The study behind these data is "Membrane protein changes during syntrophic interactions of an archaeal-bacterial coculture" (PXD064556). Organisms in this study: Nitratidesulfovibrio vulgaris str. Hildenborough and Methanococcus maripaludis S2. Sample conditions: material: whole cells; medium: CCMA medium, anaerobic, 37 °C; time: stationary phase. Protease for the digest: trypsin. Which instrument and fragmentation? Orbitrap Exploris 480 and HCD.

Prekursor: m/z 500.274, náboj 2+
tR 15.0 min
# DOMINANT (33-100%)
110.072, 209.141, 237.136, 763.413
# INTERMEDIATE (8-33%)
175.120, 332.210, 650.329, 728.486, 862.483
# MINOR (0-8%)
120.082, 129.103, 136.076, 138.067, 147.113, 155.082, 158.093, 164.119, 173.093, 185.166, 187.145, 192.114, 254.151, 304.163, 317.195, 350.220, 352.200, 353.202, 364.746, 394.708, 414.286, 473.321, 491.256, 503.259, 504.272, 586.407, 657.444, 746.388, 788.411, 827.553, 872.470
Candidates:
- HVLFGEAAR [99%]
Chemical formula: C45H70N14O12 | Bonds covered: 6 of 8 | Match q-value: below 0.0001 | Protein: Uncharacterized protein (DVU_0262, Q72FF2) | Location: 142-150 | Observed mass: 998.533 Da
Peak identities: 175.120 [y1], 317.195 [y3], 503.259 [y5], 650.329 [y6], 763.413 [y7], 862.483 [y8], 237.136 [b2], 350.220 [b3], 158.093 [y1-NH3], 746.388 [y7-NH3], 332.210 [b3-H2O], 209.141 [a2], 110.072 [imm. H], 120.082 [imm. F]
Likely interfering peptide: ATVAALGLRK (2+, m/z 500.32): 147.113 [y1], 173.093 [b2], 473.321 [y4], 586.407 [y5], 657.444 [y6], 728.486 [y7], 827.553 [y8]